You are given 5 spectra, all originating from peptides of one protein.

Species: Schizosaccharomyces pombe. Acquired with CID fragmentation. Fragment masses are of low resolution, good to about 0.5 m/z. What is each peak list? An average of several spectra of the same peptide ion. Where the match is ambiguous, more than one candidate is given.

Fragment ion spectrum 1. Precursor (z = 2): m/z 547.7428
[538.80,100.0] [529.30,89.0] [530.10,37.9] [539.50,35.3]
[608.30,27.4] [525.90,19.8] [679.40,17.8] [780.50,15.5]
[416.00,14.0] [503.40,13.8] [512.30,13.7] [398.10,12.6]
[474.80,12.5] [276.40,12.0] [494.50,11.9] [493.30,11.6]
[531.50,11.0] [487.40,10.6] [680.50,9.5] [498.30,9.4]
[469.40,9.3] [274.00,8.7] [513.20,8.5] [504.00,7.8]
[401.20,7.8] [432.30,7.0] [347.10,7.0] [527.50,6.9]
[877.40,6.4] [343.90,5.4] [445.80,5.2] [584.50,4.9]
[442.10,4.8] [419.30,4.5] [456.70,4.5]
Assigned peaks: 493.30 [y(4)], 608.30 [y(5)], 679.40 [y(6)], 780.50 [y(7)], 416.00 [b(5)], 487.40 [b(6)], 877.40 [b(9)], 398.10 [b(5)-H2O], 469.40 [b(6)-H2O], 538.80 [precursor-H2O^2+], 680.50 [y(6) 13C]
Top candidate: GADATADM(+15.99)QAK [99%]

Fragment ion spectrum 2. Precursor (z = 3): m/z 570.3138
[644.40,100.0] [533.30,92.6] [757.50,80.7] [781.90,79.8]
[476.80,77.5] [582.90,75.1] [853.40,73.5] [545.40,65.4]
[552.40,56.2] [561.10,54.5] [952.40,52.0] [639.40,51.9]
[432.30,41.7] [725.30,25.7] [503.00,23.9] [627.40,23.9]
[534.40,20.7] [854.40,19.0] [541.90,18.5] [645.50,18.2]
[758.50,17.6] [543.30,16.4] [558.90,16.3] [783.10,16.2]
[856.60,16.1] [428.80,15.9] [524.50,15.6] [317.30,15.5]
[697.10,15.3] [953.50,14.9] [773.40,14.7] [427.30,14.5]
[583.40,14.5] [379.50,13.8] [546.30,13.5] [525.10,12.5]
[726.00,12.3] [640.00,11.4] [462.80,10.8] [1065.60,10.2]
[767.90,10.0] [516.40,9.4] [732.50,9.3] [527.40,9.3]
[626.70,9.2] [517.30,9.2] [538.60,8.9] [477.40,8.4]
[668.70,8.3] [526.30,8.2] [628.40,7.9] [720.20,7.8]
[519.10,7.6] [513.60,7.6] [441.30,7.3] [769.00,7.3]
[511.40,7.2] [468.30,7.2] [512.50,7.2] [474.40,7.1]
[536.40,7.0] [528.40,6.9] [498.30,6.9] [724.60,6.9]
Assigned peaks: 317.30 [y(3)], 432.30 [y(4)], 545.40 [y(5)], 644.40 [y(6)], 757.50 [y(7)], 379.50 [y(7)^2+], 856.60 [y(8)], 428.80 [y(8)^2+], 541.90 [y(10)^2+], 853.40 [b(7)], 427.30 [b(7)^2+], 952.40 [b(8)], 476.80 [b(8)^2+], 1065.60 [b(9)], 533.30 [b(9)^2+], 582.90 [b(10)^2+], 639.40 [b(11)^2+], 697.10 [b(12)^2+], 725.30 [b(13)^2+], 781.90 [b(14)^2+], 524.50 [b(9)-H2O^2+], 627.40 [b(5) or y(6)-NH3], 546.30 [y(5) 13C], 645.50 [y(6) 13C], 758.50 [y(7) 13C], 854.40 [b(7) 13C], 953.50 [b(8) 13C]
Top candidate: HFINDPEVLVLDGLK [99%]

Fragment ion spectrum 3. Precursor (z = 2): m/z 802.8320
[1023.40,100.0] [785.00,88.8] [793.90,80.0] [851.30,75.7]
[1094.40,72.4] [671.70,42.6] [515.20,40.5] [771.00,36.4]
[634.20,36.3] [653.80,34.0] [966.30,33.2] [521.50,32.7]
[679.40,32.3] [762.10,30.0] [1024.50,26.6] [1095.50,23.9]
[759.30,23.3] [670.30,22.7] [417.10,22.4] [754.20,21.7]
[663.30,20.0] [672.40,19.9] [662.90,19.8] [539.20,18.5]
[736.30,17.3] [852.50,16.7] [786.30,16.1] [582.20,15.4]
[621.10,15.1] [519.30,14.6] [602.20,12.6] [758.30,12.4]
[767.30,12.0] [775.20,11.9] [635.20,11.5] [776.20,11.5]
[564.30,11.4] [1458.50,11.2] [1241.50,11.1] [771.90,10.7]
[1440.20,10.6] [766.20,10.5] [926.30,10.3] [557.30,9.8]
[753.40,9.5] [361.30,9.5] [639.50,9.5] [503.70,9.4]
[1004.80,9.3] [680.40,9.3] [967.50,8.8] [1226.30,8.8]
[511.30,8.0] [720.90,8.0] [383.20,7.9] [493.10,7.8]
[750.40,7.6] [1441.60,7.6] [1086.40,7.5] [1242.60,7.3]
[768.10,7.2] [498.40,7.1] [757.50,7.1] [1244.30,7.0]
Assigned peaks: 361.30 [y(3)], 519.30 [y(5)], 679.40 [y(6)], 851.30 [y(8)], 966.30 [y(9)], 1023.40 [y(10)], 1094.40 [y(11)], 1241.50 [y(12)], 671.70 [y(13)^2+], 511.30 [b(4)], 582.20 [b(5)], 754.20 [b(7)], 926.30 [b(9)], 1086.40 [b(10)], 1244.30 [b(12)], 1458.50 [b(14)], 662.90 [y(13)-H2O^2+], 493.10 [b(4)-H2O], 1226.30 [b(12)-H2O], 621.10 [b(6)-H2O or y(12)^2+], 793.90 [precursor-H2O^2+], 680.40 [y(6) 13C], 1024.50 [y(10) 13C], 1095.50 [y(11) 13C], 1242.60 [y(12) 13C]
Top candidate: FDTM(+15.99)AGDGDC(+57.02)GTTLK [99%]

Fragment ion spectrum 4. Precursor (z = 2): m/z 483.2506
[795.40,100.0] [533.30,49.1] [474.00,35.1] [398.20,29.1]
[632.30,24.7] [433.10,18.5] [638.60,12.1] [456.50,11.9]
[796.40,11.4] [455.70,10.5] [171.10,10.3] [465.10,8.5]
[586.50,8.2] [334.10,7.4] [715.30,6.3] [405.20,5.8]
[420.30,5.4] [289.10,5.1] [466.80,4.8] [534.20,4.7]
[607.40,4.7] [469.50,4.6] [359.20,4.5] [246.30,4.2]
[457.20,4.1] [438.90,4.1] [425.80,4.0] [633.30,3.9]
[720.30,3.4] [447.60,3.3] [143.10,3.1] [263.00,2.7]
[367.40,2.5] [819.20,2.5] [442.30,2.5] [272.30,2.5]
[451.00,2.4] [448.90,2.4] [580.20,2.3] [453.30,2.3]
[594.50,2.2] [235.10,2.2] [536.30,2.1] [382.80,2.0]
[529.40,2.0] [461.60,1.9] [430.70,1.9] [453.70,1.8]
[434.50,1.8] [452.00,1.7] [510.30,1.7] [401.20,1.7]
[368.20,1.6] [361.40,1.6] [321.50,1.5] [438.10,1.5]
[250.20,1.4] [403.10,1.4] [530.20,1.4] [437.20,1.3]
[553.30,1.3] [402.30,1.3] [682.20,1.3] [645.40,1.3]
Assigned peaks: 246.30 [y(2)], 533.30 [y(5)], 632.30 [y(6)], 795.40 [y(7)], 398.20 [y(7)^2+], 171.10 [b(2)], 334.10 [b(3)], 433.10 [b(4)], 720.30 [b(7)], 143.10 [a(2)], 405.20 [a(4)], 474.00 [precursor-H2O^2+], 534.20 [y(5) 13C], 633.30 [y(6) 13C], 796.40 [y(7) 13C]
Top candidate: AVYVGDDVK [99%]

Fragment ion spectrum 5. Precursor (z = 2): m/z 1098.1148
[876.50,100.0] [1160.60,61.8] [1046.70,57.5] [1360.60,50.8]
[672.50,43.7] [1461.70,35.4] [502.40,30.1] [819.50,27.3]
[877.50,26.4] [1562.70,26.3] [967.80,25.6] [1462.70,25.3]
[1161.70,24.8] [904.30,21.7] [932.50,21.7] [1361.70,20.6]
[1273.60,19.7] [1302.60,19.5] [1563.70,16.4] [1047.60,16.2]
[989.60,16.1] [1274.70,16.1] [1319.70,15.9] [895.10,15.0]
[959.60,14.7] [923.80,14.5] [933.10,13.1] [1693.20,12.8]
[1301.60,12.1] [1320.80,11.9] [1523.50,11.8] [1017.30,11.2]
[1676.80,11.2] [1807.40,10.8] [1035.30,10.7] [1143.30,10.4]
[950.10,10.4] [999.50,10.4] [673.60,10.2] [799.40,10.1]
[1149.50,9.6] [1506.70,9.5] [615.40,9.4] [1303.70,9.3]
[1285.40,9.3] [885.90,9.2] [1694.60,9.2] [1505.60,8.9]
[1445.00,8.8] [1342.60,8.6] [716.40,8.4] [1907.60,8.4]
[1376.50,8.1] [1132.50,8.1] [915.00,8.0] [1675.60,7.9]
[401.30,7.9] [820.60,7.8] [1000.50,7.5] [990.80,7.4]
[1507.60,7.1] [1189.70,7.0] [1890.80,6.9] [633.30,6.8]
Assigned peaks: 401.30 [y(3)], 502.40 [y(4)], 615.40 [y(5)], 672.50 [y(6)], 819.50 [y(7)], 876.50 [y(8)], 989.60 [y(9)], 1046.70 [y(10)], 1160.60 [y(11)], 1273.60 [y(12)], 1360.60 [y(13)], 1461.70 [y(14)], 932.50 [y(18)^2+], 633.30 [b(6)], 1035.30 [b(10)], 1149.50 [b(11)], 1319.70 [b(13)], 1376.50 [b(14)], 895.10 [y(17)-H2O^2+], 716.40 [b(7)-H2O], 1132.50 [b(11)-NH3], 1189.70 [b(12)-NH3], 1301.60 [b(13)-H2O], 1302.60 [b(13)-NH3], 1506.70 [b(15)-NH3], 1676.80 [b(17)-NH3], 1890.80 [b(19)-NH3], 904.30 [b(9)-H2O or y(17)^2+], 1562.70 [b(16)-H2O or y(15)], 673.60 [y(6) 13C], 820.60 [y(7) 13C], 877.50 [y(8) 13C], 1047.60 [y(10) 13C], 1161.70 [y(11) 13C], 1274.70 [y(12) 13C], 1303.70 [b(13)-NH3 13C], 1320.80 [b(13) 13C], 1361.70 [y(13) 13C], 1462.70 [y(14) 13C], 1507.60 [b(15)-NH3 13C]
Top candidate: IFAGPFTTSLNGLGFGITLLR [99%]

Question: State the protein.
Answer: Dihydroxyacetone kinase 1 (dak1, O13902).

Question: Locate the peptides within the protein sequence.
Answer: HFINDPEVLVLDGLK (4-18), IFAGPFTTSLNGLGFGITLLR (302-322), FDTMAGDGDCGTTLK (407-421), GADATADMQAK (540-550), AVYVGDDVK (554-562).

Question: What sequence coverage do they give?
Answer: 71 of its 580 residues (12%).